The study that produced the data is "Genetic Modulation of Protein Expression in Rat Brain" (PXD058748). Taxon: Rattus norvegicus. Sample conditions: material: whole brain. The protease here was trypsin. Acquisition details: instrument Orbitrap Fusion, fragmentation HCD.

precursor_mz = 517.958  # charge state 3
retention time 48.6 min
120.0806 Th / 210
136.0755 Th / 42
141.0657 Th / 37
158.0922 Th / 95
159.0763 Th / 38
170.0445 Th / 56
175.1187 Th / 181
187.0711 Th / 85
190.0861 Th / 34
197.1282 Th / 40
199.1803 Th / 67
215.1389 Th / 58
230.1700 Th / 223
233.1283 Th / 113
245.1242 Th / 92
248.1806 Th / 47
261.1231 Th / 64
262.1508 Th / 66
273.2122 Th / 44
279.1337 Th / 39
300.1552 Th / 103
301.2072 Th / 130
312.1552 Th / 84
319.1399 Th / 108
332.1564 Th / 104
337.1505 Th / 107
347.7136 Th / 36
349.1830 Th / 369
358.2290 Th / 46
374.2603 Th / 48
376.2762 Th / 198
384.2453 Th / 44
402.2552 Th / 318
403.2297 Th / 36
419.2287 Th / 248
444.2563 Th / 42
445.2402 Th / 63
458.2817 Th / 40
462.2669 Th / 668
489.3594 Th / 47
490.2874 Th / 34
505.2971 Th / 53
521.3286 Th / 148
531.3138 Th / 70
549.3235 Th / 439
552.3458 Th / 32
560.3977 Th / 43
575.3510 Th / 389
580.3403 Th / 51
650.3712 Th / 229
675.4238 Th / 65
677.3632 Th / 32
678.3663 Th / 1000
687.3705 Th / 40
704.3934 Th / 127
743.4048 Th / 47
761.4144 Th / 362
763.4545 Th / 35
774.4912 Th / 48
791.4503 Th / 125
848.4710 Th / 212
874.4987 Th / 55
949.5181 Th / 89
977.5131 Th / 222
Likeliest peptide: [TMT6plex]-ATFELGEIISSR
Match confidence: 99%
Monoisotopic mass: 1550.8507 Da
Protein: Cytochrome P450 4X1 (Cyp4x1, Q8K4D6)
Residues: 215-226
Observed mass: 1550.852 Da
Fragment ions:
120.08 Imm-F
158.09 y1-NH3
159.08 internal GE-CO
175.12 y1
187.07 internal GE
230.17 tag ion
245.12 y2-NH3
262.15 y2
273.21 a1
300.16 internal ELG
301.21 b1
332.16 y3-NH3
349.18 y3
374.26 a2
384.25 b2-H2O
402.26 b2
444.26 y4-H2O
445.24 y4-NH3
462.27 y4
521.33 a3
531.31 b3-H2O
549.32 b3
575.35 y5
650.37 a4
678.37 b4
687.37 y6-NH3
704.39 y6
743.40 y7-H2O
761.41 y7
763.45 a5
791.45 b5
848.47 b6
874.50 y8
949.52 a7
977.51 b7